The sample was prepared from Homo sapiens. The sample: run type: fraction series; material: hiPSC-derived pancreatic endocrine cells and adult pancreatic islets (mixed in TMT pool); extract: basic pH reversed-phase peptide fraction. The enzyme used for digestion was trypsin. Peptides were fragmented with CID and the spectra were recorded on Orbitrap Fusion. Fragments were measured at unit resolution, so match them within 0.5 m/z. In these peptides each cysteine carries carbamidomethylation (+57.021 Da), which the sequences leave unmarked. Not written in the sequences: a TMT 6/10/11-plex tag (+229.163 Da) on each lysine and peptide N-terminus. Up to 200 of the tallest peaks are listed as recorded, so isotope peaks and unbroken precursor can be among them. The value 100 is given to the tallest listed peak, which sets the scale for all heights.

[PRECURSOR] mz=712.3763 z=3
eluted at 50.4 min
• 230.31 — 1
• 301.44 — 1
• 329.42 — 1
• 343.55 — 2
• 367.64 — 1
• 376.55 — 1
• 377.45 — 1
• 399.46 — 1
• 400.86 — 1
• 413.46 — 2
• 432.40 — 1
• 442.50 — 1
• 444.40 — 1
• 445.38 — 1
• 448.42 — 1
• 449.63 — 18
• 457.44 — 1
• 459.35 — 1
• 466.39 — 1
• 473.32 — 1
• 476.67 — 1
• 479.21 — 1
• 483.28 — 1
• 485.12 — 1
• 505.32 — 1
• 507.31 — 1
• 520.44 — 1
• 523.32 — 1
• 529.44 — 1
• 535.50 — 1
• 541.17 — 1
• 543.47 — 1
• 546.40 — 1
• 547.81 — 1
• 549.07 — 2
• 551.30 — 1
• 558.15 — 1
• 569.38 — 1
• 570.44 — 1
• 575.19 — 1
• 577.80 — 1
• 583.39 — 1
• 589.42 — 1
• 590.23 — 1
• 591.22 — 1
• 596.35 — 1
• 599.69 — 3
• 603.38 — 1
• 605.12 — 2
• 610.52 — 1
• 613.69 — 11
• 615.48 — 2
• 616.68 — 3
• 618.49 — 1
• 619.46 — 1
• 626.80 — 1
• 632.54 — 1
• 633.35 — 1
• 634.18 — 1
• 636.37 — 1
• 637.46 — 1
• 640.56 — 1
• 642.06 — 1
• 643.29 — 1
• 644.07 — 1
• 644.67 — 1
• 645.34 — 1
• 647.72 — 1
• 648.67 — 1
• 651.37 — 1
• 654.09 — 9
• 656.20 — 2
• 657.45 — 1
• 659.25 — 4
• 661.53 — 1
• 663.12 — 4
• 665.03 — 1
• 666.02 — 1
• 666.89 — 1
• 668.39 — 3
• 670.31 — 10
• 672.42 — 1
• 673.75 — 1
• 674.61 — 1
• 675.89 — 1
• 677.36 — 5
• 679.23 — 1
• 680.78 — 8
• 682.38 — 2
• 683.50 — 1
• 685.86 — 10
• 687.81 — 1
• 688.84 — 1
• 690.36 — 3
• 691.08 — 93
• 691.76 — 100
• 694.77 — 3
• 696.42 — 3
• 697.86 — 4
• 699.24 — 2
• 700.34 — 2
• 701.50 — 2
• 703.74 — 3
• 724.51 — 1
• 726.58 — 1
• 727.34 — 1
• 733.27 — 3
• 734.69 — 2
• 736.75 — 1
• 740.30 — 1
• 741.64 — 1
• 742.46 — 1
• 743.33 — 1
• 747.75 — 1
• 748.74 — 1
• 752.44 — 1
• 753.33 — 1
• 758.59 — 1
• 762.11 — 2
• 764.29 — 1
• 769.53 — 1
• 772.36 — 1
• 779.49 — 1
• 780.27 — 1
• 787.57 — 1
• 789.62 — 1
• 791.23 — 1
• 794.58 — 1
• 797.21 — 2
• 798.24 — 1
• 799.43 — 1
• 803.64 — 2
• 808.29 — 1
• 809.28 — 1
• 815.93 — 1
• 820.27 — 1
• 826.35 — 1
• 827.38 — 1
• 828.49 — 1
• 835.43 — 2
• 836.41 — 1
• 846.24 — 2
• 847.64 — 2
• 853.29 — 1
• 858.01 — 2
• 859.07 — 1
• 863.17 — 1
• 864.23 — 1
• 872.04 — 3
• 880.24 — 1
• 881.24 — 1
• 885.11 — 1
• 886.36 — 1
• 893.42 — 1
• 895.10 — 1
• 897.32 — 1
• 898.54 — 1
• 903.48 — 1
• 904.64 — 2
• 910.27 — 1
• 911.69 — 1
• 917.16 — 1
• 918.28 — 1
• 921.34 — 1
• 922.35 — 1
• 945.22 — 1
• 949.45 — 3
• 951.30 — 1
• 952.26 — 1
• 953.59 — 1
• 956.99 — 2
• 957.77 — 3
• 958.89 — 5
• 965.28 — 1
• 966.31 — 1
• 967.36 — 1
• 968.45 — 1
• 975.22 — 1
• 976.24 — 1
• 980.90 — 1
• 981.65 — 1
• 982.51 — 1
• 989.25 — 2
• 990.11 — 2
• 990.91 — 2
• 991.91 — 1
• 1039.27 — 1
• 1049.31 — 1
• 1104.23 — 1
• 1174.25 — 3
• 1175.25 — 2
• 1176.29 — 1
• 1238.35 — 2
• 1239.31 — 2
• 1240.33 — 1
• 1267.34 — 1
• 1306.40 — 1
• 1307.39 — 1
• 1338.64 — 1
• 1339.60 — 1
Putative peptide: VLSRPN(+0.98)AQELPSM(+15.99)YQR
Estimated confidence: probable, 90%
Close rivals: -
Mods: deamidation on N6 and oxidation on M13; Calculated monoisotopic mass: 2134.1044 Da; Bond coverage: 6 of 15; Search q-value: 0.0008; Organism: Homo sapiens; Neutral mass: 2134.107 Da; Residues the ladder does not order: V1-P5, A7-Q8, P11-S12, M13-R16
Marked peaks: 449.63 is b6(2+), 549.07 is b8(2+), 613.69 is b9(2+), 670.31 is b10(2+), 677.36 is y11(2+), 762.11 is b12(2+), 797.21 is y6, 798.24 is y6+i